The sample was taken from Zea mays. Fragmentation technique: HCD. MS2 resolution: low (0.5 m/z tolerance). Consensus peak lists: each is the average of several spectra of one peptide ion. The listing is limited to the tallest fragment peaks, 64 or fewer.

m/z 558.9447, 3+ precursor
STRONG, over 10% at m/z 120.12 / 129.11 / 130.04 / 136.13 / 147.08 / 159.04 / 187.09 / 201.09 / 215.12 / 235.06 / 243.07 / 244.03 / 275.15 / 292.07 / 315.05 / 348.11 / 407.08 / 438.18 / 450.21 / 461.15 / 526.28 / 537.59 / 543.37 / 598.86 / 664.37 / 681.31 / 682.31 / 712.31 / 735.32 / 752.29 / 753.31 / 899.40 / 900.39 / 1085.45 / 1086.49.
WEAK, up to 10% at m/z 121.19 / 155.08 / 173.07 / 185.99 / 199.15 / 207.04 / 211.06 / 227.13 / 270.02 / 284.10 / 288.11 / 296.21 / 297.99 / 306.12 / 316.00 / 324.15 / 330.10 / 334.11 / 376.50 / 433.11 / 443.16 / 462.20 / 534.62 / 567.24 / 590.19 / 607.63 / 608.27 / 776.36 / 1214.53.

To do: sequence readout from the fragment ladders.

For precursor m/z 558.9447 and charge 3+: neutral mass 1673.812 Da.

y ladder (C-terminus first), start = water + proton (19.018):
y1 147.08: +128.06 = K/Q
y2 275.15: +128.07 = K/Q
y3 438.18: +163.03 = Y
y4 567.24: +129.06 = E
y5 681.31: +114.07 = N
y6 752.29: +70.98 = A
y7 899.40: +147.11 = F
y8 1085.45: +186.05 = W
y9 1214.53: +129.08 = E
From: last y ion; to: whole peptide (MH+); difference: 460.29 = an unread stretch

Start at 1.007 (a proton) and follow the b series from the N-terminus:
b(n) 235.06: +234.05 = an unread stretch
b(n) 348.11: +113.05 = L/I
b(n) 461.15: +113.04 = L/I
b(n) 590.19: +129.04 = E
b(n) 776.36: +186.17 = W

The steps fix {234.05}LLEWFANEY(K/Q)(K/Q), where a mass stands for residues that they leave open. L is written for L/I.

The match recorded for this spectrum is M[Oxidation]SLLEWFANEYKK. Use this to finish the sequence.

234.05: M[Oxidation]S, 234.067 by calculation
The peptide's calculated mass is 1673.812 Da.

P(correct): 0.99
Peak assignments: {"y1": 147.08, "y2": 275.15, "y3": 438.18, "y4": 567.24, "y4^2": 284.10, "y5": 681.31, "y6": 752.29, "y6^2": 376.50, "y7": 899.40, "y7^2": 450.21, "y8": 1085.45, "y8^2": 543.37, "y9": 1214.53, "y9^2": 607.63, "y10^2": 664.37, "b2": 235.06, "b3": 348.11, "b4": 461.15, "b5": 590.19, "b6": 776.36, "y1-18": 129.11, "y6-17": 735.32, "y9-18^2": 598.86, "b3-18": 330.10, "b4-18": 443.16, "a2": 207.04, "a4": 433.11, "immonium F": 120.12, "immonium Y": 136.13, "immonium W": 159.04, "y5 M+1": 682.31, "y6 M+1": 753.31, "y7 M+1": 900.39, "y8 M+1": 1086.49}